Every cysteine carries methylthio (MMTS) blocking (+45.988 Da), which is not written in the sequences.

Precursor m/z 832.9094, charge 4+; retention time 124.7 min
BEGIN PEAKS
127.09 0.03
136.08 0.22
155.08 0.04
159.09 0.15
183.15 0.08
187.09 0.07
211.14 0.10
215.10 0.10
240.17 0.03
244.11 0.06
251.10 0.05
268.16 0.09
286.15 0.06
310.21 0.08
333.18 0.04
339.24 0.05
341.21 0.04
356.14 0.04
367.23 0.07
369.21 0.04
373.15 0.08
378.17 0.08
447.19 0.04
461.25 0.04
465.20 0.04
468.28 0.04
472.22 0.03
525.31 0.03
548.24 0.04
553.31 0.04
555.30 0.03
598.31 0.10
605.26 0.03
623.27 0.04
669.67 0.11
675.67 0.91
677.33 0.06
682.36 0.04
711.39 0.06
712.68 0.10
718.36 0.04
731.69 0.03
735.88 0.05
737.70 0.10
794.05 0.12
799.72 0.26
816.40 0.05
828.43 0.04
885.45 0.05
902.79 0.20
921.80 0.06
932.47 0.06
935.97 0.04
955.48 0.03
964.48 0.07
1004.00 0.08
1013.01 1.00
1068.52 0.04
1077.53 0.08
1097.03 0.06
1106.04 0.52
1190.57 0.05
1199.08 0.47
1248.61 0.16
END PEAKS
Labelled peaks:
461.25: y_4+
598.31: y_5+
711.39: y_6+
735.88: y_12++
828.43: y_14++
885.45: y_15++
935.97: y_16++
964.48: y_17++
1013.01: y_18++
675.67: y_18+++
1077.53: y_19++
1106.04: y_20++
737.70: y_20+++
1199.08: y_21++
799.72: y_21+++
1248.61: y_22++
902.79: y_24+++
921.80: y_25+++
955.48: y_26+++
215.10: b_2+
378.17: b_3+
465.20: b_4+
623.27: b_6+
932.47: b_9+
1004.00: y_18-H2O++
1068.52: y_19-H2O++
1097.03: y_20-H2O++
1190.57: y_21-NH3++
447.19: b_4-H2O+
548.24: b_5-H2O+
605.26: b_6-H2O+
127.09: internal GP-CO
155.08: internal GP
183.15: internal PI-CO
211.14: internal PI
244.11: internal WG
268.16: internal GPI
286.15: internal VW
310.21: internal PIV
373.15: internal WGE
472.22: internal VWGE
553.31: internal PIVWG
682.36: internal PIVWGE
136.08: immonium Y
159.09: immonium W
What it could be:
  VDYSTGPIVWGEPGTNGQHAFYQLIHQGTR: 0.99
PTMs: none | Calculated mass: 3327.6061 Da | Share of listed intensity explained: 85% | Cleavages seen: 18 of 29 | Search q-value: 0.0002 | Protein's organism: Heligmosomoides polygyrus

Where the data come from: Taxonomy: Heligmosomoides polygyrus bakeri. Experimental condition: material: excretory-secretory products; time: L4 stage (6 days post infection). The sample was digested using trypsin. Which instrument? LTQ Orbitrap Elite.